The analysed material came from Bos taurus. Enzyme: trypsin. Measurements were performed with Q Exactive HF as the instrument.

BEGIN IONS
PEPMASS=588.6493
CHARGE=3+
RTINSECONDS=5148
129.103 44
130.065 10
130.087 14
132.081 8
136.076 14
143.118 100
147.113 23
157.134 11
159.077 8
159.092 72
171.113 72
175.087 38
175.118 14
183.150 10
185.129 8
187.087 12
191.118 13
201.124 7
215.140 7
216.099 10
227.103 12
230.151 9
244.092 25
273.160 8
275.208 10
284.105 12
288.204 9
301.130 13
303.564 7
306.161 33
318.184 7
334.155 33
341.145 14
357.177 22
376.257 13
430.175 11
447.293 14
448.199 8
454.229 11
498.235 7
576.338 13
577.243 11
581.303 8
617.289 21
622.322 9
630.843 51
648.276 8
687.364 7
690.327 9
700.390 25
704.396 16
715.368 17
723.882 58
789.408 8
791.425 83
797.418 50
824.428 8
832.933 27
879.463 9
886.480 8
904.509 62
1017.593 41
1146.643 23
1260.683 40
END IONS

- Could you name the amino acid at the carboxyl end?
  K (lysine).

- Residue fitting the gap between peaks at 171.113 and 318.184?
  For a gap of 147.071, the match is phenylalanine (F), with residue mass 147.068.

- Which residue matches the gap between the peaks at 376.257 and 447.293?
  The residue mass of alanine (A) is 71.037, which matches the gap of 71.036.

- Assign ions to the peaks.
  147.113 -> y1; 275.208 -> y2; 376.257 -> y3; 447.293 -> y4; 576.338 -> y5; 704.396 -> y6; 791.425 -> y7; 904.509 -> y8; 1017.593 -> y9; 1146.643 -> y10; 1260.683 -> y11; 630.843 -> y11²⁺; 723.882 -> y12²⁺; 797.418 -> y13²⁺; 832.933 -> y14²⁺; 171.113 -> b2; 318.184 -> b3; 129.103 -> y1-H2O; 130.087 -> y1-NH3; 687.364 -> y6-NH3; 715.368 -> y12-NH3²⁺; 824.428 -> y14-NH3²⁺; 143.118 -> a2; 201.124 -> int(LS); 216.099 -> int(SQ); 230.151 -> int(TK); 244.092 -> int(NE); 301.130 -> int(WN); 306.161 -> int(FW-CO); 334.155 -> int(FW); 357.177 -> int(NEL); 430.175 -> int(WNE); 448.199 -> int(FWN); 577.243 -> int(FWNE); 159.092 -> Imm-W

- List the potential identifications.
  VAFWNELLSQEATKK
Posterior probability: 0.99
Alternatives: none

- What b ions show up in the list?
  b2 and b3.

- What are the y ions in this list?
  y1, y2, y3, y4, y5, y6, y7, y8, y9, y10, y11, y12, y13 and y14.